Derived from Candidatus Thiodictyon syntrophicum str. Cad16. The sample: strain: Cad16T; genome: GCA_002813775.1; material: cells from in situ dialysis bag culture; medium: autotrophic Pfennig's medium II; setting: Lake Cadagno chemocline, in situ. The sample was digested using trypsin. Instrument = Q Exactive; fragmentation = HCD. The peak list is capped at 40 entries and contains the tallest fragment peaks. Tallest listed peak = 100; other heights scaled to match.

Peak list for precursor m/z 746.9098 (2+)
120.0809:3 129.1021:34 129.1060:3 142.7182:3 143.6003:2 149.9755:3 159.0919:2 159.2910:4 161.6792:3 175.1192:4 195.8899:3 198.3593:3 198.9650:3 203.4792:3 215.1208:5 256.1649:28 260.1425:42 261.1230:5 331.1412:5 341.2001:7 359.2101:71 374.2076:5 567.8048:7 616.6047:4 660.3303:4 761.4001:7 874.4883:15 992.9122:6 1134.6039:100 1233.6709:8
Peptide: MKVPYLLADESVK
Certainty: 0.90
Close rivals: nothing close
Intensity explained: 77%
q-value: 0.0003
Source protein: Light-harvesting protein (THSYN_31005, A0A2K8UIK7)
Location: 1-13
Order not shown by the fragments: M1-K2, P4-Y5, L7-K13
Explained peaks:
129.10 → y1-H2O
260.14 → b2
261.12 → internal PY
341.20 → b3-H2O
359.21 → b3
374.21 → internal PYL
567.80 → y10²⁺
761.40 → y7
874.49 → y8
1134.60 → y10
1233.67 → y11